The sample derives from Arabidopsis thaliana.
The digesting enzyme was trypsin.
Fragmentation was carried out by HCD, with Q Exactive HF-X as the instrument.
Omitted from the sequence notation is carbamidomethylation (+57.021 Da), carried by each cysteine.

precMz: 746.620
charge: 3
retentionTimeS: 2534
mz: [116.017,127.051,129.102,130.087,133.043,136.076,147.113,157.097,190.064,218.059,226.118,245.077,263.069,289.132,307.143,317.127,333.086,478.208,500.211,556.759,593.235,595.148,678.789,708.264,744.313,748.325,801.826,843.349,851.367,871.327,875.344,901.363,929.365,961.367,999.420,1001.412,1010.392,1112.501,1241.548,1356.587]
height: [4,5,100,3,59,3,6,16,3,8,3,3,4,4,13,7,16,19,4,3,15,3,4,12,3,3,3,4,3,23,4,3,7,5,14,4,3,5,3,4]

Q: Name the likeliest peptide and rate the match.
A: {"GVCGDM(ox)DMDEIKYDDGNCK": "98%"}

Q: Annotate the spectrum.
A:
* 147.11 = y1
* 307.14 = y2
* 478.21 = y4
* 593.24 = y5
* 708.26 = y6
* 871.33 = y7
* 999.42 = y8
* 500.21 = y8^2
* 1112.50 = y9
* 556.76 = y9^2
* 1241.55 = y10
* 1356.59 = y11
* 678.79 = y11^2
* 744.31 = y12^2
* 801.83 = y13^2
* 875.34 = y14^2
* 961.37 = y16^2
* 157.10 = b2
* 317.13 = b3
* 130.09 = y1-NH3
* 929.37 = y16-CH4SO^2
* 129.10 = a2
* 289.13 = a3
* 190.06 = CG-CO internal
* 218.06 = CG internal
* 245.08 = DE internal
* 263.07 = DM(ox) internal
* 333.09 = CGD internal
* 133.04 = Imm-C(cam)
* 136.08 = Imm-Y

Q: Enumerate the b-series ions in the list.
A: b2 and b3.

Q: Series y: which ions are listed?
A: y1, y2, y4, y5, y6, y7, y8, y9, y10, y11, y12, y13, y14 and y16.